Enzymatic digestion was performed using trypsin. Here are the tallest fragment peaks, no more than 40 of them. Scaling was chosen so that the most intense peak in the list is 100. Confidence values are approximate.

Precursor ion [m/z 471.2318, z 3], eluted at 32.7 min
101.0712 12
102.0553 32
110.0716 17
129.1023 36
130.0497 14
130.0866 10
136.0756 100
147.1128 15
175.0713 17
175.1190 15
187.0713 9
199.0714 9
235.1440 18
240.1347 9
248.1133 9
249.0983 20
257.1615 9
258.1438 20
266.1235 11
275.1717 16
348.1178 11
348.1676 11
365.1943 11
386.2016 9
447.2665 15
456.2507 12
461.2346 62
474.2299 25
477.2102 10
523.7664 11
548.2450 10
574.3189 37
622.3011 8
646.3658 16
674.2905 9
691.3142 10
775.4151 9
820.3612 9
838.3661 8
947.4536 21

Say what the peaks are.
147.1128 is y1 +K, 275.1717 is y2 +Q, 461.2346 is y4 +GE, 574.3189 is y5 +L, 266.1235 is b2 +QH, 365.1943 is b3 +V, 622.3011 is b6 +EAG, 838.3661 is b8 +SE, 129.1023 is y1-H2O, 130.0866 is y1-NH3, 257.1615 is y2-H2O, 258.1438 is y2-NH3, 386.2016 is y3-H2O, 248.1133 is b2-H2O, 249.0983 is b2-NH3, 348.1676 is b3-NH3, 477.2102 is b4-NH3, 548.2450 is b5-NH3, 691.3142 is b7-H2O, 820.3612 is b8-H2O, 101.0712 is a1, 187.0713 is int GE, 102.0553 is imm(E), 110.0716 is imm(H)

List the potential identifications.
QHVEAGSELGEQK
Conf.: 99%
Next best: none

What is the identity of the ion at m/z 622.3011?
The signal at m/z 622.3011 corresponds to b6, namely the first 6 residues (QHVEAG), charge 1+.